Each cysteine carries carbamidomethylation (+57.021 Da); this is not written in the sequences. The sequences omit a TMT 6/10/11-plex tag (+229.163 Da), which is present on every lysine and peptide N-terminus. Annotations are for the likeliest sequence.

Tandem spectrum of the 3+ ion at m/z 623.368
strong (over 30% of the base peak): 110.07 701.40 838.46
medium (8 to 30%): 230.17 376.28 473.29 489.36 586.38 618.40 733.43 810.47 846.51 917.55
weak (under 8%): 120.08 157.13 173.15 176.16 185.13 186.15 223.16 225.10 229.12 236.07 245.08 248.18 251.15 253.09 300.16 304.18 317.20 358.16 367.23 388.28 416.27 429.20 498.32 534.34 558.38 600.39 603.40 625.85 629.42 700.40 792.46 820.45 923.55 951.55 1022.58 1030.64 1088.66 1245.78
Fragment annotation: 376.28 = y1 +K, 489.36 = y2 +I, 618.40 = y3 +E, 733.43 = y4 +D, 846.51 = y5 +L, 917.55 = y6 +A, 1030.64 = y7 +L, 317.20 = b1 +S, 416.27 = b2 +V, 473.29 = b3 +G, 586.38 = b4 +I, 701.40 = b5 +D, 838.46 = b6 +H, 951.55 = b7 +L, 1022.58 = b8 +A, 625.85 = b10 2+ +LD, 600.39 = y3-H2O, 820.45 = b6-H2O, 388.28 = a2, 558.38 = a4, 810.47 = a6, 923.55 = a7, 157.13 = int. LA-CO, 185.13 = int. LA, 223.16 = int. HL-CO, 225.10 = int. DH-CO, 229.12 = int. ID, 245.08 = int. DE, 251.15 = int. HL, 253.09 = int. DH, 300.16 = int. ALD, 358.16 = int. LDE, 429.20 = int. ALDE, 110.07 = immonium H, 230.17 = tag ion
Assignment: SVGIDHLALDEIK
Confidence: confident, 99%
Could also be: nothing close
PTMs: only the fixed ones | Elemental formula: C78[13C]8H144N18[15N]2O25 | Calculated mass: 1867.0821 Da | Backbone bonds with an ion: 12 of 12 | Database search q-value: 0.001 | Protein: Glyoxylate reductase/hydroxypyruvate reductase (GRHPR, Q9UBQ7) | Organism: Homo sapiens | Termini: one end was not made by the enzyme

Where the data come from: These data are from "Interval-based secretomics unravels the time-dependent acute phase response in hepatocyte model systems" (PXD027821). Sample source (organism): Homo sapiens. The sample: material: secretome (cell culture supernatant). The protease here was trypsin. Measured on Q Exactive.